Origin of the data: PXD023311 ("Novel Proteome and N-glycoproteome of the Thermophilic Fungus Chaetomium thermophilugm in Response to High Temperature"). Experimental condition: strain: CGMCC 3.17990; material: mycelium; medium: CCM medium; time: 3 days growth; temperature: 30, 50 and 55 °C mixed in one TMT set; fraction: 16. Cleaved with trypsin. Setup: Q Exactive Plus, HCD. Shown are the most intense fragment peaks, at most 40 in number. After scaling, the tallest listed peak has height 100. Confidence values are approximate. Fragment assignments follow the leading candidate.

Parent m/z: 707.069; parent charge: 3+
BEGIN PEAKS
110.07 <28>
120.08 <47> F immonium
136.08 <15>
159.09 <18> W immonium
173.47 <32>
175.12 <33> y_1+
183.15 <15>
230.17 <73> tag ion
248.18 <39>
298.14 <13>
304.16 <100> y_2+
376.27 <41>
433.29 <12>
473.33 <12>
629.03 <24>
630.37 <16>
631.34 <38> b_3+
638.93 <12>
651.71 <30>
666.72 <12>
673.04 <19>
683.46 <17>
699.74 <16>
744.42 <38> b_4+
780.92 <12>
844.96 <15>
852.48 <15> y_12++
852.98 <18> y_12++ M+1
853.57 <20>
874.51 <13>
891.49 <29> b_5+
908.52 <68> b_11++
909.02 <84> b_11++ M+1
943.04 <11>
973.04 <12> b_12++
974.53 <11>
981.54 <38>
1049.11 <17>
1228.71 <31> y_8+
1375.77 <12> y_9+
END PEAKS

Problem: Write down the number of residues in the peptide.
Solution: Its length is 13 residues.

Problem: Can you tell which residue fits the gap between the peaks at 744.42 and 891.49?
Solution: For a gap of 147.07, the match is phenylalanine (F), with residue mass 147.07.

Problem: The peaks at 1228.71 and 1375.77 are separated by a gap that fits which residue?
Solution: The residue matching the gap of 147.06 is phenylalanine (F), residue mass 147.07.

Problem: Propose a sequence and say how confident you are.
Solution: (tmt)-WSQIFPLIEK(tmt)DER
Estimated probability: 0.99
Alternative assignments: none found

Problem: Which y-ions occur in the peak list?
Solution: y1, y2, y8, y9 and y12.

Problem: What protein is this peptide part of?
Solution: Uncharacterized protein (CTHT_0059960, G0SEW7, Chaetomium thermophilum), residues 389 to 401.

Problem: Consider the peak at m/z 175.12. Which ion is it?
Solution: The signal at m/z 175.12 is annotated y_1+: the last residue (R), charge 1+.

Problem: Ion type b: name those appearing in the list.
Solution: b3, b4, b5, b11 and b12.